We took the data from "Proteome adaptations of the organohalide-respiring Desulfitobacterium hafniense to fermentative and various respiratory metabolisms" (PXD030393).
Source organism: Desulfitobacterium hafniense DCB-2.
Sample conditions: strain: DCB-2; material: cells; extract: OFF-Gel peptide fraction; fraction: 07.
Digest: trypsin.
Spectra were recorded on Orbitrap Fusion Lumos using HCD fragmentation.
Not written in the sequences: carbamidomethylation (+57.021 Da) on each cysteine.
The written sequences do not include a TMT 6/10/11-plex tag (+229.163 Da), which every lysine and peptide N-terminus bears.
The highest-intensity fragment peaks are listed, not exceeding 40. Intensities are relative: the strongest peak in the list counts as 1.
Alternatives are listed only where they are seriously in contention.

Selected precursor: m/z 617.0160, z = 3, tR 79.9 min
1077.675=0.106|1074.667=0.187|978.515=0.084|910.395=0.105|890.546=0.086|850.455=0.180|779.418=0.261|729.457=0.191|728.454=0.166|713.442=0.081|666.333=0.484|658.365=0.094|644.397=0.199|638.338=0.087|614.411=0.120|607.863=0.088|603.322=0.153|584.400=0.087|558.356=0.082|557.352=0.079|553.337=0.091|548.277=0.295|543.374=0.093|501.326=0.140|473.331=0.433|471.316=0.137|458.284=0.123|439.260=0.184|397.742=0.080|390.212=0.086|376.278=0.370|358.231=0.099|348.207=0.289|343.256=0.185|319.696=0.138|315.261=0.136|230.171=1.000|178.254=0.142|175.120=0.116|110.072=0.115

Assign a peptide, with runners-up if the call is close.
SYGEIAQNIGNPK (prob. 99%)

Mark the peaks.
376.278 = y1 | 473.331 = y2 | 644.397 = y4 | 666.333 = b4 | 779.418 = b5 | 850.455 = b6 | 978.515 = b7 | 638.338 = a4 | 230.171 = cleaved tag

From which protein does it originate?
Methylated-DNA--protein-cysteine methyltransferase (Dhaf_1333, B8G271), residues 326 to 338.

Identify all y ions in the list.
y1, y2 and y4.

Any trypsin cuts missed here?
There are none.

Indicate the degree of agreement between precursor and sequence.
Compared with the calculated m/z (617.0122), the error amounts to +6.2 ppm.